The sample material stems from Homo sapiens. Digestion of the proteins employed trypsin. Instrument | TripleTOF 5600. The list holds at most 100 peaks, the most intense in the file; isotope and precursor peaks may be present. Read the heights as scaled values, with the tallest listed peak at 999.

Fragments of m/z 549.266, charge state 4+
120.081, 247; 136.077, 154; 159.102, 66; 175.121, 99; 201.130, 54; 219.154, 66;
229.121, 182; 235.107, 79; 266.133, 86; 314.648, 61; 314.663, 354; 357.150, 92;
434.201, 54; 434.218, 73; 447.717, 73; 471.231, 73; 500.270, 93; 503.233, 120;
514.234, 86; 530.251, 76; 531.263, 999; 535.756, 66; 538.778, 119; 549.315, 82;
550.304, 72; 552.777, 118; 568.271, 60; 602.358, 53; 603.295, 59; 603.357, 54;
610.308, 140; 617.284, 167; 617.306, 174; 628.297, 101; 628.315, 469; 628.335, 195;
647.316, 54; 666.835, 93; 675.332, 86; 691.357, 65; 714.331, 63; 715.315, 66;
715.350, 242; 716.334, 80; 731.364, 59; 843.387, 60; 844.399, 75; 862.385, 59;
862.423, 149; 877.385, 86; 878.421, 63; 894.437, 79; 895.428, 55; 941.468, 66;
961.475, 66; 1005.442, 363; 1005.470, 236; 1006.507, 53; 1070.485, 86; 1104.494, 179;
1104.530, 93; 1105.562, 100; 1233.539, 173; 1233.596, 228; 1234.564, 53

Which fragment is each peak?
120.081 immonium F, 136.077 immonium Y, 175.121 y1+, 266.133 y5++, 314.663 y6++, 434.201 y4+, 503.233 b9++, 514.234 y5-NH3+, 531.263 y5+, 610.308 y6-H2O+, 617.284 b11++, 628.297 y6+, 675.332 b6+, 715.350 y7+, 844.399 y8-H2O+, 862.423 y8+, 877.385 b8+, 961.475 y9+, 1005.442 b9+, 1104.494 b10+, 1233.539 b11+

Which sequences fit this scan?
YGGLHFSDQVEVFSPPGSDR
Confidence: 0.99

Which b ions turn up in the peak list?
b6, b8, b9, b10 and b11.

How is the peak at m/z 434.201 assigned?
At m/z 434.201 the ion is y4+, which denotes the last 4 residues (GSDR), charge 1+.